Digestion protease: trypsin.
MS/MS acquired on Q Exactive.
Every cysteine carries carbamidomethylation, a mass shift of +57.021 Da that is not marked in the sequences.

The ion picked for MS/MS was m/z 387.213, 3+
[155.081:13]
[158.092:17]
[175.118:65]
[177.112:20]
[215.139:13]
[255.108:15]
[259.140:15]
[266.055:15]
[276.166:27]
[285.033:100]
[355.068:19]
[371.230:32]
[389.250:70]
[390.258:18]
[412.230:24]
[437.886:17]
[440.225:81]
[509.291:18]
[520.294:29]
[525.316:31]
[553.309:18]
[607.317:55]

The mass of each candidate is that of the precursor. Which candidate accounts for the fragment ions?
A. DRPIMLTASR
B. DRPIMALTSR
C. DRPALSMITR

DRPALSMITR, labeled C. Matching b and y ions: 1 for A, 1 for B and 7 for C.

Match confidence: almost certain, 99%
Peak assignments: 175.118 = y1 +R | 276.166 = y2 +T | 389.250 = y3 +I | 520.294 = y4 +M | 607.317 = y5 +S | 440.225 = b4 | 553.309 = b5 +L | 158.092 = y1-NH3 | 259.140 = y2-NH3 | 255.108 = b2-NH3 | 412.230 = a4 | 525.316 = a5 | 215.139 = internal IT